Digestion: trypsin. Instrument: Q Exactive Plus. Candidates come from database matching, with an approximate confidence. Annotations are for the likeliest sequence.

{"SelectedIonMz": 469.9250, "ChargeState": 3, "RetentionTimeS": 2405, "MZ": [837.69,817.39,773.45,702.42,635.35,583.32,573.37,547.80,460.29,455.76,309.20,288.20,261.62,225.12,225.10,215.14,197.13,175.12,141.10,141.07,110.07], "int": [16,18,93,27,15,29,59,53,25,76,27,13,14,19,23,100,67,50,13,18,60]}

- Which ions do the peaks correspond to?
  Imm-H (110.07), y_1 (175.12), a_2 (215.14), internal-SH (225.10), b_2-H2O (225.12), y_2 (288.20), y_8++ (455.76), y_4 (460.29), y_10++ (547.80), y_5 (573.37), y_11++ (583.32), y_6 (702.42), y_7 (773.45)

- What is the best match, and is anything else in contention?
  ELAPSHAELTALR
Confidence: secure

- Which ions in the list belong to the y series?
  y1, y2, y4, y5, y6, y7, y8, y10 and y11.

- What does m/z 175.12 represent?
  m/z 175.12 corresponds to y_1, i.e. the last residue (R), charge 1+.

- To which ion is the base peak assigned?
  That peak, m/z 215.14, is a_2: the first 2 residues (EL), charge 1+, minus CO.